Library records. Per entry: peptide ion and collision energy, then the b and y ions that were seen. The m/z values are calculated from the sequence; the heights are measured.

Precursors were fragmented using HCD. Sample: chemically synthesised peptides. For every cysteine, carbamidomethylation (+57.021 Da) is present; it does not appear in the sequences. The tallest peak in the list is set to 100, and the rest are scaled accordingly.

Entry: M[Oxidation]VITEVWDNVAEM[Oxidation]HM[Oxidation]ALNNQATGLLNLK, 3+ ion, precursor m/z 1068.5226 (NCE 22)
360.20 100 [b3+],
247.11 75 [b2+],
1258.11 75 [y22++],
1422.69 75 [y25++],
689.35 62 [b6+],
590.29 38 [b5+],
1001.00 38 [y18++],
1165.07 38 [y21++],
1307.64 38 [y23++],
1372.16 38 [y24++],
1107.55 25 [y20++],
1203.57 25 [b10+],
1479.23 25 [y26++]

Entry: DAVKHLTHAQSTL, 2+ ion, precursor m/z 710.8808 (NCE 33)
551.29 100 [b5+],
594.81 47 [b11++],
487.26 40 [b9++],
187.07 39 [b2+],
233.15 39 [y2+],
1007.53 36 [y9+],
664.38 26 [b6+],
645.33 25 [b12++],
656.34 23 [y6+],
757.38 23 [y7+],
973.52 21 [b9+],
286.14 17 [b3+],
451.75 16 [b8++],
765.43 16 [b7+],
902.48 16 [b8+],
870.47 14 [y8+],
568.31 13 [y10++],
1135.62 12 [y10+],
132.10 11 [y1+],
320.18 8 [y3+],
617.85 8 [y11++],
653.37 8 [y12++],
519.28 7 [y5+],
1101.58 7 [b10+],
448.24 6 [y4+],
414.23 4 [b4+],
504.27 4 [y9++]

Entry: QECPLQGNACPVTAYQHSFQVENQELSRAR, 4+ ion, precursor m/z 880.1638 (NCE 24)
1180.59 100 [y20++],
921.44 80 [y24+++],
1034.17 74 [y27+++],
787.40 58 [y20+++],
418.14 45 [b3+],
1082.53 31 [y18++],
840.74 28 [y21+++],
964.13 28 [y25+++],
258.11 23 [b2+],
996.49 23 [y16++],
1032.01 20 [y17++],
756.33 18 [b6+],
1087.52 17 [y28+++],
850.93 15 [y14++],
628.28 14 [b5+],
1260.61 14 [y21++],
722.02 12 [y18+++],
864.42 12 [y22+++],
914.96 12 [y15++],
998.44 11 [b9+],
782.40 9 [y13++],
902.43 9 [y23+++],
1158.47 8 [b10+],
487.26 5 [y8++],
567.62 5 [y14+++],
664.66 5 [y16+++],
738.88 5 [y12++],
813.36 5 [b7+],
1001.82 5 [y26+++],
1132.06 5 [y19++],
688.34 3 [y17+++],
927.40 3 [b8+],
1296.12 3 [y22++],
1381.66 3 [y24++],
1445.69 3 [y25++],
175.12 2 [y1+],
1130.53 2 [y29+++],
1273.07 2 [b22++]

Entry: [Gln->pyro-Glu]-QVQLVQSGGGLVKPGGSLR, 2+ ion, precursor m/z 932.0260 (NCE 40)
339.17 100 [b3+],
586.33 32 [y6+],
452.25 18 [b4+],
1184.67 13 [y13+],
211.11 11 [b2+],
1312.73 10 [y14+],
1097.64 9 [y12+],
714.43 8 [y7+],
175.12 7 [y1+],
813.49 5 [y8+],
1411.80 4 [y15+],
551.32 3 [b5+],
1040.62 3 [y11+],
288.20 2 [y2+],
489.28 2 [y5+],
983.60 2 [y10+],
432.26 1 [y4+],
926.58 1 [y9+]

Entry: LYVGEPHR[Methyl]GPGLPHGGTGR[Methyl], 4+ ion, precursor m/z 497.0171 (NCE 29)
570.30 100 [y17+++],
537.28 56 [y16+++],
475.26 32 [y14+++],
624.66 24 [y18+++],
348.18 23 [y7++],
277.15 21 [b2+],
712.39 19 [y14++],
461.25 18 [y5+],
695.36 14 [y7+],
805.42 13 [y16++],
598.31 8 [y6+],
299.66 6 [y6++],
518.27 4 [y15+++],
512.27 2 [b9++],
663.86 2 [y13++],
1177.61 2 [b11+],
189.13 1 [y1+],
404.23 1 [y4+],
481.76 1 [y10++],
595.33 1 [y12++],
776.91 1 [y15++]

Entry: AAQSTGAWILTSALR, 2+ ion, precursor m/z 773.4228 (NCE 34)
1087.63 100 [y10+],
959.57 83 [y8+],
773.49 82 [y7+],
660.40 69 [y6+],
1275.71 68 [y12+],
1188.67 51 [y11+],
547.32 37 [y5+],
1030.60 30 [y9+],
175.12 24 [y1+],
271.14 24 [b3+],
143.08 23 [b2+],
446.27 20 [y4+],
358.17 8 [b4+],
359.24 8 [y3+],
288.20 6 [y2+],
773.36 6 [b8+],
459.22 4 [b5+],
587.28 4 [b7+],
516.24 3 [b6+],
886.44 3 [b9+],
1403.76 3 [y13+]